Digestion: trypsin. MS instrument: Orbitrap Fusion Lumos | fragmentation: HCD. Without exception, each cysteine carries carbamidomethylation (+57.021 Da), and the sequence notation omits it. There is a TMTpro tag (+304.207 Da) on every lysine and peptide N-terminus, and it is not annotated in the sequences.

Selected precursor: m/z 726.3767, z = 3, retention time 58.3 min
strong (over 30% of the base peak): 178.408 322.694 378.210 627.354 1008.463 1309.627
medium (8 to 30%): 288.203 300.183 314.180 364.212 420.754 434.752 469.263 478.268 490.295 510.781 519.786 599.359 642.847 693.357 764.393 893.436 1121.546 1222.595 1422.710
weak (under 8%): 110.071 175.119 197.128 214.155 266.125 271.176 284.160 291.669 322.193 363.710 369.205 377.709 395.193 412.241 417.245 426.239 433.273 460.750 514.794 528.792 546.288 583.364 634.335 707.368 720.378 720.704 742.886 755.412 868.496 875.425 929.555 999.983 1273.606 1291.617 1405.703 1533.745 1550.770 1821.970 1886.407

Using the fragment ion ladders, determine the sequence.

The precursor ion (m/z 726.3767, charge 3+) has a neutral mass of 2176.108 Da.

y ladder (C-terminus first), start = water + proton (19.018):
y1 175.119: +156.101 = R
y2 288.203: +113.084 = L/I
y3 417.245: +129.042 = E
y4 546.288: +129.043 = E
y5 693.357: +147.069 = F
y6 764.393: +71.036 = A
y7 893.436: +129.043 = E
y8 1008.463: +115.027 = D
y9 1121.546: +113.083 = L/I
y10 1222.595: +101.049 = T
y11 1309.627: +87.032 = S
y12 1422.710: +113.083 = L/I
y13 1550.770: +128.060 = Q
Whole peptide (MH+) minus the last y ion: 626.35 = a gap, left open

Series: b; read from: N-terminus; start: a proton (1.007):
b1 433.273: +432.266 = Q with the terminal +304.21
b2 490.295: +57.022 = G
b3 627.354: +137.059 = H
b4 755.412: +128.058 = Q
b5 868.496: +113.084 = L/I

The match is QGHQLSTLDEAFEELR (calculated mass 2176.109 Da). The steps do not tell L from I, so the letters chosen there are not shown by the ladders.

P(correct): 99%
Assigned peaks: immonium H at 110.07, y1 at 175.12, internal HQ at 266.13, y2-NH3 at 271.18, y2 at 288.20, b3^2+ at 314.18, b4-H2O^2+ at 369.21, b4^2+ at 378.21, y3 at 417.25, b5-NH3^2+ at 426.24, b1 at 433.27, b5^2+ at 434.75, b6-H2O^2+ at 469.26, b6^2+ at 478.27, b2 at 490.30, b7-H2O^2+ at 519.79, b7^2+ at 528.79, y4 at 546.29, a3 at 599.36, b3 at 627.35, b9-NH3^2+ at 634.34, b9^2+ at 642.85, y5 at 693.36, b10^2+ at 707.37, prec-H2O^3+ at 720.38, prec-NH3^3+ at 720.70, b11^2+ at 742.89, b4 at 755.41, y6 at 764.39, b5 at 868.50, y7-H2O at 875.43, y7 at 893.44, y8 at 1008.46, y9 at 1121.55, y10 at 1222.60, y11-H2O at 1291.62, y11 at 1309.63, y12 at 1422.71, y13-NH3 at 1533.75, y13 at 1550.77